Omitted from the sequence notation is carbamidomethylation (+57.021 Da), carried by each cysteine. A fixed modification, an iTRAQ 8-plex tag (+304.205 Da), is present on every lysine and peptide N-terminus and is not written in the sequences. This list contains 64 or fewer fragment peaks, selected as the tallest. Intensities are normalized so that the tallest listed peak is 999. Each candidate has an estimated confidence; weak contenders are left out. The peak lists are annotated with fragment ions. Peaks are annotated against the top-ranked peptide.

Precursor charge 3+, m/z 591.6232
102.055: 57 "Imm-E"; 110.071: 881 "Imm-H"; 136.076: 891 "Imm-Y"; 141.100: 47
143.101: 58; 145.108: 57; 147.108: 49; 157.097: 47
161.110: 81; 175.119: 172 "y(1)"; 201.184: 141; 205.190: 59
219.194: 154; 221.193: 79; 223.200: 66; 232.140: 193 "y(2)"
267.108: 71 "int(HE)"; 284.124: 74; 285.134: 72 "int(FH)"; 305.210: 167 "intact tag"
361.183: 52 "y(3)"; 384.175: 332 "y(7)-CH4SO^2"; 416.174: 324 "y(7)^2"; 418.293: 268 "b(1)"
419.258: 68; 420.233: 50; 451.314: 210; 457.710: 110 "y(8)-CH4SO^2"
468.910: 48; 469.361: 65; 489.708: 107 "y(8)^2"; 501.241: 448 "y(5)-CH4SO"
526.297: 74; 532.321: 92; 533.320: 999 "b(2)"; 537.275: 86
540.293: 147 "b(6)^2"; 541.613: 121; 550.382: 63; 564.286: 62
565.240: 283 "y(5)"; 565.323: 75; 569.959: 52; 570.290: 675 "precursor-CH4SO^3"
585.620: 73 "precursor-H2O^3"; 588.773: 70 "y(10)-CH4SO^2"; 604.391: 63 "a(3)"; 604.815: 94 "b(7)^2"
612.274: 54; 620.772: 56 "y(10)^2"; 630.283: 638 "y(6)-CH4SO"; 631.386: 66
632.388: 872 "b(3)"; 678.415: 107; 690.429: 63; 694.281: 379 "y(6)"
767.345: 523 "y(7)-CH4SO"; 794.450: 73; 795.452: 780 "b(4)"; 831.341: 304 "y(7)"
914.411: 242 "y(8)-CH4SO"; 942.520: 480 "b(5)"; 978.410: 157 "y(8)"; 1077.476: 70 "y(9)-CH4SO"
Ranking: {"IDVYFHEGM[Oxidation]EGR": 0.99}
Mods: oxidation on M9
Formula: C71[13C]7H117N20[15N]O24S
Calculated mass: 1771.8506 Da
Bond coverage: 10 of 11
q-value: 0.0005
Observed mass: 1771.848 Da
Residues the ladder does not order: G8-M9

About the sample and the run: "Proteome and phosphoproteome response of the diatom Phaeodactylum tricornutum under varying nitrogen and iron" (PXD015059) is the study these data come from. The sample analysed here came from Phaeodactylum tricornutum. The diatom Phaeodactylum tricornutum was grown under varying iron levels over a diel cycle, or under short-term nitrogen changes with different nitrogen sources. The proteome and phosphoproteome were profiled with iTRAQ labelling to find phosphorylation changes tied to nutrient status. Conditions of this sample: material: cells. Protease: trypsin. The peptides were measured on LTQ Orbitrap Velos.